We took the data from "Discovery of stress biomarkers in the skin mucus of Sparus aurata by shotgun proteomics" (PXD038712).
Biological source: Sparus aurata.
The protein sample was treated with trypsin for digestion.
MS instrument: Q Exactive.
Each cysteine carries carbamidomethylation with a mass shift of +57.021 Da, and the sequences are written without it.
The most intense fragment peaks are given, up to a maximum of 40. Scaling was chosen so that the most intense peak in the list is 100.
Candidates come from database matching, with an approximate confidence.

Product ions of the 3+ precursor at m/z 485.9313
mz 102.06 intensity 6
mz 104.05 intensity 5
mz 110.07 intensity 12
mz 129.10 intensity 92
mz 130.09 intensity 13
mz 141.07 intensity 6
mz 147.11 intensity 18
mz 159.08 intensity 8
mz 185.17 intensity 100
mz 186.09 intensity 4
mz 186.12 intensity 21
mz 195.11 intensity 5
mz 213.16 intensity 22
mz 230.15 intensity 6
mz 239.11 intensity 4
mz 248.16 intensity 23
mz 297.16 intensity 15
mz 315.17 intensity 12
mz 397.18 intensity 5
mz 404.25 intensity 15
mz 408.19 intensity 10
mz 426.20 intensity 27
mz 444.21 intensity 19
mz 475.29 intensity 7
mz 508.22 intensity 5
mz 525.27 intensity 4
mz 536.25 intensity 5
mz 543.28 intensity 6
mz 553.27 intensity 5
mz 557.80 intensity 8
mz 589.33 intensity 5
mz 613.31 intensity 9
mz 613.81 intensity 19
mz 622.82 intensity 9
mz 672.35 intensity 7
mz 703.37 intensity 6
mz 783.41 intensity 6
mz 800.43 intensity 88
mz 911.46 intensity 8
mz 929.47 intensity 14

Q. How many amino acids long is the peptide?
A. 14 residues in total.

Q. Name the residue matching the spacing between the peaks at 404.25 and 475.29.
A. Measured gap 71.04 versus residue mass 71.04: a match to alanine (A).

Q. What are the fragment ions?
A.
147.11 → y1 +K
248.16 → y2 +T
404.25 → y4 +GV
475.29 → y5 +A
589.33 → y6 +N
703.37 → y7 +N
800.43 → y8 +P
929.47 → y9 +E
557.80 → y11 2+ +GK
213.16 → b2 +LV
129.10 → y1-H2O
130.09 → y1-NH3
230.15 → y2-H2O
783.41 → y8-NH3
911.46 → y9-H2O
613.31 → y12-H2O 2+
185.17 → a2
186.09 → internal NA
186.12 → internal GK
297.16 → internal EGK-H2O
315.17 → internal EGK
397.18 → internal PNNA
444.21 → internal EGKE
553.27 → internal PNNAGV
102.06 → imm E

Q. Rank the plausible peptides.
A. LVEGKEPNNAGVTK
Estimated confidence: 99%